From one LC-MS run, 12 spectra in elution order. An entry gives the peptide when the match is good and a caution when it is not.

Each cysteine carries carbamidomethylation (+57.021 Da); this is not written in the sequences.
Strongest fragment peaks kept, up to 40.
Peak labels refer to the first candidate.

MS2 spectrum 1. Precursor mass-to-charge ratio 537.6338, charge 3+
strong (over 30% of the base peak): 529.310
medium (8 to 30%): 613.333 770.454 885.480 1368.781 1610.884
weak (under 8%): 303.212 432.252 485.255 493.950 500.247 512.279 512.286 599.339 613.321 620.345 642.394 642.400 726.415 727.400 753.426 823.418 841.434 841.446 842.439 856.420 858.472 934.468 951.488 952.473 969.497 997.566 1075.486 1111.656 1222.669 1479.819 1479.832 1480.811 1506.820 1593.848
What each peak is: y2+ = 303.21; y3+ = 432.25; y4+ = 529.31; y5+ = 642.39; y6+ = 770.45; y7+ = 885.48; y9+ = 1111.66; y11+ = 1368.78; b4+ = 500.25; b5+ = 613.33; b6+ = 726.42; b7+ = 841.45; b8+ = 969.50; b8++ = 485.26; y4-NH3+ = 512.29; y6-NH3+ = 753.43; y10-H2O+ = 1222.67; y12-NH3+ = 1479.82; b8-H2O+ = 951.49; b8-NH3+ = 952.47; precursor+ = 1610.88; y12-NH3+ iso1 = 1480.81
What it could be:
* NQKEIIDQIPEKR	very high, 99%
Modified residues: none
Precursor error: +0.5 ppm
Explained intensity: 79%
Backbone bonds with an ion: 9 of 12
Observed mass: 1609.880 Da

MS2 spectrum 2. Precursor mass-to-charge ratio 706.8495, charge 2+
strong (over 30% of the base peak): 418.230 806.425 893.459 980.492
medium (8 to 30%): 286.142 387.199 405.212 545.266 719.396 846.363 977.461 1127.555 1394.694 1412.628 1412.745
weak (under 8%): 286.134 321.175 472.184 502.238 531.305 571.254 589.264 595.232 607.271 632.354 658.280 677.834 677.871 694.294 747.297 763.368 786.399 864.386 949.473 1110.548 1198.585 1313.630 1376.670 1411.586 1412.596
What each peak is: y3+ = 321.18; y4+ = 418.23; y5+ = 531.31; y6+ = 632.35; y7+ = 719.40; y8+ = 806.43; y9+ = 893.46; y10+ = 980.49; y11+ = 1127.56; y12+ = 1198.59; y13+ = 1313.63; b3+ = 286.14; b6+ = 607.27; b7+ = 694.29; y11-NH3+ = 1110.55; b5-H2O+ = 502.24; b6-H2O+ = 589.26; b9-H2O+ = 864.39; b10-H2O+ = 977.46
What it could be:
* VDAFSSSSTIPSSK	very high, 99%
Modified residues: none
Precursor error: +1.0 ppm
Explained intensity: 68%
Backbone bonds with an ion: 11 of 13
Observed mass: 1411.684 Da

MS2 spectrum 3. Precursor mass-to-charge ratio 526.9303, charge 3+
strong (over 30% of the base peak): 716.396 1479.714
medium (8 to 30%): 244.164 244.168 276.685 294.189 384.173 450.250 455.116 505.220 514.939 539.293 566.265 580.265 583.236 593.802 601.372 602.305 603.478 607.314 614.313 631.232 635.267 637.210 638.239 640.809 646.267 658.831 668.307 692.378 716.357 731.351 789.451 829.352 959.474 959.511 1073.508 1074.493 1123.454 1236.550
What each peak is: y2+ = 244.16; y5+ = 601.37; y6+ = 716.40; y8+ = 959.51; y11++ = 658.83; y12+ = 1479.71; b11++ = 668.31; y12-H2O++ = 731.35; b9-H2O+ = 1073.51; b9-NH3+ = 1074.49
What it could be:
* VYNNEDKDIMIPK	very high, 99%
Modified residues: none
Precursor error: -4.3 ppm
Explained intensity: 37%
Backbone bonds with an ion: 6 of 12
Observed mass: 1577.769 Da

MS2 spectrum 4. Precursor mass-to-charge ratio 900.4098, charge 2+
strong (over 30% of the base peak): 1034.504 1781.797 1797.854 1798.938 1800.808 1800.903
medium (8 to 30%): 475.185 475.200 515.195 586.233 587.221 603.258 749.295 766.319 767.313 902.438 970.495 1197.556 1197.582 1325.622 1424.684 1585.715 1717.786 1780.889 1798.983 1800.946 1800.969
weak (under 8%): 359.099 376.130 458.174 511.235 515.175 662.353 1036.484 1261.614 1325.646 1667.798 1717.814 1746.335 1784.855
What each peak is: y8+ = 1034.50; y9+ = 1197.56; y11+ = 1325.62; y12+ = 1424.68; b3+ = 376.13; b4+ = 475.20; b6+ = 603.26; b7+ = 766.32; b3-NH3+ = 359.10; b4-NH3+ = 458.17; b5-NH3+ = 515.20; b6-NH3+ = 586.23; b7-NH3+ = 749.30
What it could be:
* QSCVGAYPM[Oxidation]ECLQIK	high, 90%
Modified residues: oxidation on M9
Precursor error: -0.1 ppm
Explained intensity: 29%
Backbone bonds with an ion: 4 of 14
Observed mass: 1798.805 Da

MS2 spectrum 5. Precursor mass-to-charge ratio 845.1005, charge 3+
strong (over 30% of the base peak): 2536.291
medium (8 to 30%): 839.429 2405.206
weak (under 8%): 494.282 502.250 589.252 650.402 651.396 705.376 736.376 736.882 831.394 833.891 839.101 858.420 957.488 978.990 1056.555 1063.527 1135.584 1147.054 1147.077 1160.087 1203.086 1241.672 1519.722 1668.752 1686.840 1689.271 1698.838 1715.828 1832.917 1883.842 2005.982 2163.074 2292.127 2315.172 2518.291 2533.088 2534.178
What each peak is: y6+ = 705.38; y20+ = 2163.07; y22+ = 2405.21; b8+ = 858.42; b9+ = 957.49; b10+ = 1056.56; b12+ = 1241.67; b16+ = 1715.83; b18++ = 978.99; precursor-H2O+++ = 839.10; precursor-NH3+++ = 839.43
What it could be:
* KLEGVSEDVVKGTEEDIQTLTDK	very high, 99%
Modified residues: none
Precursor error: -0.4 ppm
Explained intensity: 22%
Backbone bonds with an ion: 9 of 22
From protein: Ribosome-recycling factor (frr, A0A3M7TGY0)
Residues: 143-165
Observed mass: 2532.280 Da

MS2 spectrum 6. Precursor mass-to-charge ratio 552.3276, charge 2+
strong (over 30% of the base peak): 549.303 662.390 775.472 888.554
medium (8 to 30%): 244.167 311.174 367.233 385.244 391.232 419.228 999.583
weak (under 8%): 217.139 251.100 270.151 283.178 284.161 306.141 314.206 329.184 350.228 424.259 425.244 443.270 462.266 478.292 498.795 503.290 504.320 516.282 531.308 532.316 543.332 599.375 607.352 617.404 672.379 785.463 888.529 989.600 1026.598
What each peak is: y2+ = 244.17; y3+ = 391.23; y4+ = 462.27; y5+ = 549.30; y6+ = 662.39; y7+ = 775.47; y8+ = 888.55; y9+ = 989.60; b3+ = 329.18; b3-H2O+ = 311.17; b4-H2O+ = 424.26; b4-NH3+ = 425.24; int(LLS) = 314.21; int(LLSA) = 385.24; int(LSAF) = 419.23
What it could be:
* NTILLSAFPK	very high, 99%
Modified residues: none
Precursor error: +1.8 ppm
Explained intensity: 77%
Backbone bonds with an ion: 8 of 9
From protein: M penetrans family 1 protein (D1631_02170, A0A3M7TBQ2)
Residues: 126-135
Observed mass: 1102.641 Da

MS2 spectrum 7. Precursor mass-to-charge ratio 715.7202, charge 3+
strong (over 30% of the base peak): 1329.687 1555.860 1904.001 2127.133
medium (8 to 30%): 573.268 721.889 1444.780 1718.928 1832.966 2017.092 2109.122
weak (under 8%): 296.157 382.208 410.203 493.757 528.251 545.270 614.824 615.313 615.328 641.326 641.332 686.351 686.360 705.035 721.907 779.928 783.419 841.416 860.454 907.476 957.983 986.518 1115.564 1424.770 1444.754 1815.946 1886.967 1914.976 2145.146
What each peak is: y8+ = 986.52; y8++ = 493.76; y9+ = 1115.56; y10++ = 614.82; y11+ = 1329.69; y12++ = 721.89; y13+ = 1555.86; y14+ = 1718.93; y15+ = 1832.97; y16+ = 1904.00; y17+ = 2017.09; y12-H2O+ = 1424.77; y15-NH3+ = 1815.95; y16-NH3+ = 1886.97; b3-NH3+ = 296.16; b4-NH3+ = 410.20; b5-NH3+ = 573.27; b6-NH3+ = 686.35; precursor+ = 2145.15; int(EQNR) = 528.25; y10++ iso1 = 615.33
What it could be:
* QLANYLLTLEQNRDANLR	very high, 99%
Modified residues: none
Precursor error: +2.3 ppm
Explained intensity: 62%
Backbone bonds with an ion: 10 of 17
Observed mass: 2144.139 Da

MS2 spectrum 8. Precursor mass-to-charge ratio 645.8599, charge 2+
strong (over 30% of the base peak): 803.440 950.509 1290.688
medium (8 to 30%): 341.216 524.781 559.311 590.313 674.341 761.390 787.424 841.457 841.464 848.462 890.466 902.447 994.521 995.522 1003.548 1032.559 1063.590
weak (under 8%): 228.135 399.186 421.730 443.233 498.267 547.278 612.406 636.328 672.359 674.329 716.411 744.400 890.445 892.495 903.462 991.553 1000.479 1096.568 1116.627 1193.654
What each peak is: y7+ = 716.41; y8+ = 803.44; y9+ = 950.51; y10+ = 1063.59; b2+ = 228.14; b3+ = 341.22
What it could be:
* LNIFSASVGLNR	high, 90%
Modified residues: none
Precursor error: -3.0 ppm
Explained intensity: 23%
Backbone bonds with an ion: 4 of 11
From protein: Outer membrane protein assembly factor BamA (bamA, A0A3M7TE86)
Residues: 559-570
Observed mass: 1289.705 Da

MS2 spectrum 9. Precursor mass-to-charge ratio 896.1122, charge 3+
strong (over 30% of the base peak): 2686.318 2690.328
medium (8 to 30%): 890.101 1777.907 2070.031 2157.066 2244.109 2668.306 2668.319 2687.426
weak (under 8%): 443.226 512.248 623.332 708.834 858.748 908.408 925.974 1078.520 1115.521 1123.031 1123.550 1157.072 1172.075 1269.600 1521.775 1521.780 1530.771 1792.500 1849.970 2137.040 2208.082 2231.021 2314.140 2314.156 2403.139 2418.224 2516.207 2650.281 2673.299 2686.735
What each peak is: y11++ = 623.33; y13+ = 1521.78; y19+ = 2070.03; y20+ = 2157.07; y21+ = 2244.11; y24+ = 2516.21; b5+ = 443.23; b10+ = 908.41; b6-H2O+ = 512.25; precursor-H2O+++ = 890.10; precursor+ = 2686.32
What it could be:
* LGNSASSGYAGTVFEPINEFKGDVAR	high, 90%
Modified residues: none
Precursor error: +4.2 ppm
Explained intensity: 48%
Backbone bonds with an ion: 7 of 25
From protein: T9SS C-terminal target domain-containing protein (D1632_07300, A0A3M7LBS7)
Residues: 162-187
Observed mass: 2685.315 Da

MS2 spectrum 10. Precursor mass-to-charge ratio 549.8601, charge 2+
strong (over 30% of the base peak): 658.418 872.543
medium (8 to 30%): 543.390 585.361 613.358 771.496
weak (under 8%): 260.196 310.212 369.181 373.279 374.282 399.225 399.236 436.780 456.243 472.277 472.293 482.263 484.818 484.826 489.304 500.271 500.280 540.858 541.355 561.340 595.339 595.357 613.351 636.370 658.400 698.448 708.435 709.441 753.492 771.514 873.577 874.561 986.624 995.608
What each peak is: y2+ = 260.20; y3+ = 373.28; y5+ = 543.39; y6+ = 658.42; y7+ = 771.50; y8+ = 872.54; y8++ = 436.78; b6+ = 613.36; y7-H2O+ = 753.49; b3-H2O+ = 310.21; b6-H2O+ = 595.34; b7-H2O+ = 708.44; a6+ = 585.36; precursor-H2O++ = 540.86; precursor-NH3++ = 541.36; int(LDGI) = 399.23
What it could be:
* LITLDGIIIK	very high, 99%
Modified residues: none
Precursor error: -0.3 ppm
Explained intensity: 73%
Backbone bonds with an ion: 7 of 9
Observed mass: 1097.706 Da

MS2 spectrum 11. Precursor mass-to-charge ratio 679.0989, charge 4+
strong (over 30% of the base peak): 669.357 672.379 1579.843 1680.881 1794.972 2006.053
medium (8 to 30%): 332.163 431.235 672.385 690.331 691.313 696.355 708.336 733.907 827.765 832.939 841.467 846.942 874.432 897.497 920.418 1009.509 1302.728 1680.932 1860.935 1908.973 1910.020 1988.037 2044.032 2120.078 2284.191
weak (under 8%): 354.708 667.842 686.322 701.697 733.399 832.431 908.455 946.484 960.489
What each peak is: y5+ = 672.39; y10+ = 1302.73; y11++ = 733.40; y12+ = 1579.84; y13+ = 1680.88; y14++ = 897.50; y15+ = 1908.97; y16+ = 2006.05; y16+++ = 669.36; y17+ = 2120.08; y20+++ = 827.77; b3+ = 332.16; b4+ = 431.24; b6+ = 708.34; b8+ = 920.42; y13-NH3++ = 832.43; y15-NH3++ = 946.48; y16-H2O+ = 1988.04; b6-H2O+ = 690.33; b6-NH3+ = 691.31; y11++ iso1 = 733.91; y13-NH3++ iso1 = 832.94
What it could be:
* TMVVYNPDITNYIVRFDPNWKK	very high, 99%
Modified residues: none
Precursor error: -2.5 ppm
Explained intensity: 68%
Backbone bonds with an ion: 12 of 21
Observed mass: 2712.366 Da

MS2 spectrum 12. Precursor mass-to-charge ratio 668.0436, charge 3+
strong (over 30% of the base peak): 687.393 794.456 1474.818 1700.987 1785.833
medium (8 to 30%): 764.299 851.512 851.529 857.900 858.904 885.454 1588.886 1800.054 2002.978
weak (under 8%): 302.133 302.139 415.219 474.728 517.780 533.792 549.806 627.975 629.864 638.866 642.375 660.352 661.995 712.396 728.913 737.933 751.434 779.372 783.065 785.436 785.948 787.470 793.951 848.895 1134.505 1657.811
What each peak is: y14+ = 1474.82; y15++ = 794.46; y16+ = 1700.99; y14-H2O++ = 728.91; y15-H2O++ = 785.44; y15-NH3++ = 785.95
What it could be:
* MGLLLAGLPYKIGGETVNR	low, 60%
* anything else	low, 40%
Observed mass: 2001.109 Da

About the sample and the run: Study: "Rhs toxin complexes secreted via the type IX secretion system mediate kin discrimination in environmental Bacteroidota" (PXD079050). Origin (species): Chryseobacterium nematophagum. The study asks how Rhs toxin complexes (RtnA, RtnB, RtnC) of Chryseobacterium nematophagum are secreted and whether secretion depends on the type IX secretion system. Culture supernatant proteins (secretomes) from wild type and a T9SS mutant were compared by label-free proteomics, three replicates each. Conditions of this sample: material: culture supernatant (secreted proteins); genotype: wild type; time: overnight culture; extract: TCA precipitation. Peptides were generated by digestion with trypsin. The measurements were made on timsTOF HT.